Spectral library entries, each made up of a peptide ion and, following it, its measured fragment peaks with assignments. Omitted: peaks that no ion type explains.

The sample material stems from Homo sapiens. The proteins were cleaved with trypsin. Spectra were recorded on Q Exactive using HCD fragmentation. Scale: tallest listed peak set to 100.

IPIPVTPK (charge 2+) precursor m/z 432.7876
70.066	30	Imm-P
72.082	16	Imm-V
74.061	4	Imm-T
84.082	15	Imm-K-NH3
86.097	100	Imm-L/I
129.103	11	y1-H2O
130.088	8	y1-NH3
147.115	14	y1
183.151	29	a2
197.132	4	int PV
211.146	23	b2
244.171	11	y2
271.176	4	y5 2+
345.219	3	y3
376.244	8	y7 2+
541.340	31	y5
654.420	3	y6
751.469	7	y7
Estimated probability: 0.95